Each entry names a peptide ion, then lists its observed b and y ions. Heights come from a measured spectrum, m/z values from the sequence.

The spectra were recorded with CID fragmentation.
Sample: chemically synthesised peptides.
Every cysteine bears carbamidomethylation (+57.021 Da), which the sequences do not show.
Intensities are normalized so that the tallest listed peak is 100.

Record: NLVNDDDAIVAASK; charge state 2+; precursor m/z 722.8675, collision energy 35
228.134 11 b2
234.145 6 y2
305.182 7 y3
327.203 32 b3
376.219 19 y4
441.246 3 b4
475.287 19 y5
556.273 5 b5
559.770 1 y11++
588.372 5 y6
609.304 18 y12++
659.409 4 y7
665.846 3 y13++
671.299 7 b6
774.436 6 y8
786.326 2 b7
857.364 1 b8
889.463 12 y9
970.448 7 b9
1004.490 19 y10
1069.516 10 b10
1118.532 100 y11
1140.553 6 b11
1211.590 7 b12
1217.601 49 y12
1298.622 1 b13

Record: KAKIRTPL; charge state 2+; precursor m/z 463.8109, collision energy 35
200.139 17 b2
229.155 17 y2
328.234 10 b3
330.202 10 y3
349.737 3 b6++
364.245 47 y6++
398.264 40 b7++
399.763 80 y7++
441.318 40 b4
486.303 33 y4
597.419 10 b5
599.388 70 y5
698.467 10 b6
727.482 73 y6
798.520 100 y7

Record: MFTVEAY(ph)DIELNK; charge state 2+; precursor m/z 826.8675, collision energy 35
261.156 9 y2
279.116 12 b2
374.240 22 y3
380.164 24 b3
479.232 10 b4
487.715 3 y7++
503.282 36 y4
523.234 2 y8++
587.755 10 y9++
608.275 13 b5
616.366 13 y5
637.289 9 y10++
679.312 20 b6
687.813 39 y11++
731.393 23 y6
761.347 24 y12++
922.342 17 b7
974.423 66 y7
1037.369 9 b8
1045.460 100 y8
1150.453 18 b9
1174.503 61 y9
1273.571 38 y10
1279.495 21 b10
1374.619 38 y11
1392.579 9 b11
1506.622 8 b12